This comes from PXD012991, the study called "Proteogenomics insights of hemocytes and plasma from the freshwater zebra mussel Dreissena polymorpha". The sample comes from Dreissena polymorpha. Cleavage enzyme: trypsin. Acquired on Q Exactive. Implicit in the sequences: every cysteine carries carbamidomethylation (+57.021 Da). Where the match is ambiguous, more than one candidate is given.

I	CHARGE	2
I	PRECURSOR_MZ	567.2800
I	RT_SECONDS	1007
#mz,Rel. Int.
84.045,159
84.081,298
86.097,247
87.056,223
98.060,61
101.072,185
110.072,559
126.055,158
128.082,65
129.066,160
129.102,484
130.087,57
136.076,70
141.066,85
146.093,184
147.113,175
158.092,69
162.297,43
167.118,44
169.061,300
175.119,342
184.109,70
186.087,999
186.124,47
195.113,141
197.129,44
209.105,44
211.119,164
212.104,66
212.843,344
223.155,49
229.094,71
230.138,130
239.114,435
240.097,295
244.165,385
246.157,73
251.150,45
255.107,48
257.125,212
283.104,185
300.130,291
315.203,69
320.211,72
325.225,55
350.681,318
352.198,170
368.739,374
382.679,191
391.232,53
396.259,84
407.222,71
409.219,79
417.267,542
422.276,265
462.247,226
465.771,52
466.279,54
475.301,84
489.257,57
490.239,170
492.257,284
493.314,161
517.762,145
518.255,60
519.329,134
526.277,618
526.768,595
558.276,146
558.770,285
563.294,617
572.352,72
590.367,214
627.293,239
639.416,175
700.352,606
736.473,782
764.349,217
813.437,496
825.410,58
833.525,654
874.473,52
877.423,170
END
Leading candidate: QQLHAM[+15.9949]YAR
Assignment confidence: very strong, 99%
Molecular formula: C48H76N16O14S; Calculated monoisotopic mass: 1132.5448 Da; Precursor mass error: +0.6 ppm; Explained intensity: 37%; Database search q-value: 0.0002; From protein: Pyruvate kinase (DPMN_181123, A0A9D4I507); Protein positions: 72-80; Precursor neutral mass: 1132.545 Da
Interpreted peaks: y5-CH4SO (563.294) | y6-CH4SO (700.352) | immonium H (110.072) | y7-CH4SO (813.437) | b2-H2O (239.114) | y1 (175.119) | y6-CH4SO++ (350.681) | b2-NH3 (240.097) | parent-NH3++ (558.770) | y4-CH4SO (492.257) | immonium L/I (86.097) | y5 (627.293) | y6 (764.349) | b2 (257.125) | y6++ (382.679) | a1 (101.072) | b3-H2O (352.198) | b4-NH3 (490.239) | y7 (877.423) | immonium Q-NH3 (84.045) | parent-H2O++ (558.276) | y3 (409.219) | y2 (246.157) | immonium Y (136.076) | y1-NH3 (158.092) | b4-H2O (489.257)